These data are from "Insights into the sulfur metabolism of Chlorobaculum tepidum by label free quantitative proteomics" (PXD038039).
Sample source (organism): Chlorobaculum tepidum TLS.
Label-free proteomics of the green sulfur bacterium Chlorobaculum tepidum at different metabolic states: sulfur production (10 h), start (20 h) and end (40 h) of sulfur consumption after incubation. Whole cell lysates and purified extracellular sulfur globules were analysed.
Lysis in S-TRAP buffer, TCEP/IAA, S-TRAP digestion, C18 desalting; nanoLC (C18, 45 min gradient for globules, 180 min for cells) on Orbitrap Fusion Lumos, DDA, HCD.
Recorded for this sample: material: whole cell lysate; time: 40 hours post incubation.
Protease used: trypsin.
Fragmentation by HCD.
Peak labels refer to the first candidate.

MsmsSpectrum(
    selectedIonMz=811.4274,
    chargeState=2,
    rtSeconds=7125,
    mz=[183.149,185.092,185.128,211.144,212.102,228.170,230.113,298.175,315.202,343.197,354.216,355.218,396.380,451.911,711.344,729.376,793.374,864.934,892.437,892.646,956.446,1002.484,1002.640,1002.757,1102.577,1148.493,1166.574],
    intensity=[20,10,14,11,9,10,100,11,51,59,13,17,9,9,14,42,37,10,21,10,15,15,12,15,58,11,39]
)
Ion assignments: 793.374 is y7+, 956.446 is y8+ +Y, 1166.574 is y10+ +PI, 230.113 is b3+ +TGA, 343.197 is b4+ +I, 729.376 is y7-CH4SO+, 892.437 is y8-CH4SO+, 1102.577 is y10-CH4SO+, 212.102 is b3-H2O+, 315.202 is a4+, 183.149 is IP-CO internal, 185.128 is AI internal, 211.144 is IP internal
Assignment: TGAIIPIYPTTEAM[+15.9949]K (good, 90%)
Modifications: oxidation on M14 | Formula: C73H120N16O23S | Monoisotopic mass: 1620.8433 Da | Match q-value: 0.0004 | Source protein: ATP-dependent DNA helicase RecG (recG, Q8KC51) | Location: 152-166 | Taxon: Chlorobaculum tepidum | Observed mass: 1620.840 Da | Stretches of unproven order: T1-A3, P6-I7, P9-K15